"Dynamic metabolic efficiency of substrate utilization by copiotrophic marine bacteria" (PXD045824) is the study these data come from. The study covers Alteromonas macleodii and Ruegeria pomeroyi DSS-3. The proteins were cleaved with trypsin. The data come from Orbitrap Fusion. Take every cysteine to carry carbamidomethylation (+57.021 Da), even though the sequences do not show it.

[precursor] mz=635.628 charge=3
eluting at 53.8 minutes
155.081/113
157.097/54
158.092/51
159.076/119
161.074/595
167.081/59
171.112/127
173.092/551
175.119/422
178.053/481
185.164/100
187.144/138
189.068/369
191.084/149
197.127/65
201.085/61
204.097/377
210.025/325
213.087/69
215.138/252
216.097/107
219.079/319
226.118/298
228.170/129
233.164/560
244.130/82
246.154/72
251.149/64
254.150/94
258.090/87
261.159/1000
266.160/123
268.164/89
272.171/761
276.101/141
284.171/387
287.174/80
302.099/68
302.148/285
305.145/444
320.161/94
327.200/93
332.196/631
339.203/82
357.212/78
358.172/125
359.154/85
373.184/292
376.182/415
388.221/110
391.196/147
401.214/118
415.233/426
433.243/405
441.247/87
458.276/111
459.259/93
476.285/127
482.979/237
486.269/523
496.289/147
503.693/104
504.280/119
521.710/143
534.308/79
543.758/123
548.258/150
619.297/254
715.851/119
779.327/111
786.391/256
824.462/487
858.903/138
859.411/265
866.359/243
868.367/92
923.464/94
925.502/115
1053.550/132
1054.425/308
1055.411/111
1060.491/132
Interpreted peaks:
ion	m/z
y2 +HK	284.171
y4 +LH	534.308
y6 +HD	786.391
y7 +H	923.464
y8^2 +Y	543.758
y14^2	858.903
b2 +GM	189.068
b3 +S	276.101
y2-H2O	266.160
b3-H2O	258.090
a2	161.074
y14^2+i	859.411
Likeliest peptide: GMSAETLEYHHDLHHK (prob. 90%)
Calculated mass: 1903.8635 Da
Matched intensity: 15%
Bond coverage: 7 of 15
Source protein: Superoxide dismutase (sodB, Q5LQZ2)
Protein positions: 19-34
Organism: Ruegeria pomeroyi
Measured neutral mass: 1903.862 Da